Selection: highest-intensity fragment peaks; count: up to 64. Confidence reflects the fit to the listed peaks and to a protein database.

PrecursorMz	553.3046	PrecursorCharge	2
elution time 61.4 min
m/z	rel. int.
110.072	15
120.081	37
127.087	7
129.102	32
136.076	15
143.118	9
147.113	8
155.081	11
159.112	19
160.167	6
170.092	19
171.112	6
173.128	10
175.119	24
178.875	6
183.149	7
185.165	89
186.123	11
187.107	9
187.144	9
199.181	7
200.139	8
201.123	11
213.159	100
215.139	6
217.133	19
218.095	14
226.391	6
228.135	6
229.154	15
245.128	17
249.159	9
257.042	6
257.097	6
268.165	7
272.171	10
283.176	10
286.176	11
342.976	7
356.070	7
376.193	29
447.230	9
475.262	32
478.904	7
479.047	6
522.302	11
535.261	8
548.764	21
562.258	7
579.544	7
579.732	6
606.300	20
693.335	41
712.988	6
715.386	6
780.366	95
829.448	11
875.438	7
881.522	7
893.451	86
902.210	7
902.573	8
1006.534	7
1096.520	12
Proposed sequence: VLLSSMVGSGR - 99%
Modified residues: none
Theoretical neutral mass: 1104.5961 Da
Precursor error: -1.3 ppm
Cleavages seen: 8 of 10
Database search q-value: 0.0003
Protein: glutamine--tRNA ligase (A0A0F7SI40)
Measured neutral mass: 1104.595 Da
Ion assignments:
internal-LS-CO	173.13
y1+	175.12
a2+	185.17
internal-LS	201.12
b2+	213.16
y4+	376.19
y9++	447.23
y5+	475.26
y6+	606.30
y7+	693.34
y8+	780.37
y9-H2O+	875.44
y9+	893.45
y10+	1006.53

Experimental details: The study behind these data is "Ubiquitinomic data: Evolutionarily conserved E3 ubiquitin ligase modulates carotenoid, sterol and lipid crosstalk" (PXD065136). The analysed material came from Phaffia rhodozyma. Recorded for this sample: strain: CBS 6938; genotype: wild type; material: cells; time: 12 h culture; extract: K-ε-GG ubiquitin remnant peptide enrichment. Enzyme: trypsin. MS2 spectra: HCD, acquired on Q Exactive HF-X.